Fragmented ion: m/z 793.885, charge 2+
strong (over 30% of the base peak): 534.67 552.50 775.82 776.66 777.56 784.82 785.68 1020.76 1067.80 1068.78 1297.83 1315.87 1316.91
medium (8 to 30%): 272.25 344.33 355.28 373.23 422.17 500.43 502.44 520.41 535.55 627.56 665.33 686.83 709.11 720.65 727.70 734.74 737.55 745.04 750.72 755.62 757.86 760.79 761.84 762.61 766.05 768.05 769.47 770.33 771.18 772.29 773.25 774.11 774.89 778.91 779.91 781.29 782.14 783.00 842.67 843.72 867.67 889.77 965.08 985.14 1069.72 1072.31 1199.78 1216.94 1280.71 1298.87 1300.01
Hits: {"EENFPQSQQQVPR": "98%"}
Formula: C67H103N21O24; Backbone bonds with an ion: 7 of 12; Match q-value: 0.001; Measured neutral mass: 1585.755 Da; Order not shown by the fragments: P5-Q6, Q9-V11, P12-R13
Peaks accounted for:
272.25	y2
627.56	y5
755.62	y6
842.67	y7
422.17	y7++
1067.80	y9
534.67	y9++
665.33	y11++
373.23	b3
520.41	b4
1315.87	b11
355.28	b3-H2O
502.44	b4-H2O
1199.78	b10-NH3
1297.83	b11-H2O
784.82	p-H2O++
1068.78	y9 M+1
1298.87	b11-H2O M+1
1316.91	b11 M+1

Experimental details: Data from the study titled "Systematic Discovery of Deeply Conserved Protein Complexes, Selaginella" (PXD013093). Species of origin: Selaginella moellendorffii. The sample: run type: fraction series; material: green tissue; extract: native protein extract, size exclusion chromatography; fraction: SEC fraction 23. The peptides result from digestion with trypsin. The experiment used Orbitrap Fusion Lumos as its mass spectrometer. Fragment masses are of low resolution, good to about 0.5 m/z.